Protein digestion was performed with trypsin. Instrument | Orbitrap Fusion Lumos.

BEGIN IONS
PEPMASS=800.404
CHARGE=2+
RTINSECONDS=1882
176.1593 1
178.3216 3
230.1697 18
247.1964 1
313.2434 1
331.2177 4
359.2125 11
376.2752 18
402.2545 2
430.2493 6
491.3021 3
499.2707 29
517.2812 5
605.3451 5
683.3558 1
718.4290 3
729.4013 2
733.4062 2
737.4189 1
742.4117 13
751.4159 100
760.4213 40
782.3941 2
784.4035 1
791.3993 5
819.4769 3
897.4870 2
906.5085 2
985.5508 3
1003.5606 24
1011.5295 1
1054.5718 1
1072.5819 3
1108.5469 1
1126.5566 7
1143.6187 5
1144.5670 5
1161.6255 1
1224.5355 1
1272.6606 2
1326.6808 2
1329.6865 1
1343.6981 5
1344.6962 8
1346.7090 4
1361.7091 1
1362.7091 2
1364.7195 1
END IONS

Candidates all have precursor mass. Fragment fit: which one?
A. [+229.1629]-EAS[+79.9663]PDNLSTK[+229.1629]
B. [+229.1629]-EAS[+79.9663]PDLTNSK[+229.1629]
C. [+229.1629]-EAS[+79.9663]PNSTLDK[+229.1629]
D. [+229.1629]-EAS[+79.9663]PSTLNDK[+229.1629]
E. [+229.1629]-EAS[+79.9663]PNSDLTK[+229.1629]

It is D, [+229.1629]-EAS[+79.9663]PSTLNDK[+229.1629].

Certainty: 0.98
What each peak is: 230.17 tag ion; 331.22 a1; 359.21 b1; 376.28 y1; 402.25 a2; 430.25 b2; 491.30 y2; 499.27 b3-H3PO4; 605.35 y3; 683.36 b5-H3PO4; 718.43 y4; 751.42 parent-H3PO4++; 784.40 b6-H3PO4; 791.40 parent-H2O++; 819.48 y5; 897.49 b7-H3PO4; 906.51 y6; 985.55 y7-H2O; 1003.56 y7; 1011.53 b8-H3PO4; 1072.58 y8-H3PO4; 1126.56 b9-H3PO4; 1143.62 y9-H3PO4; 1224.54 b9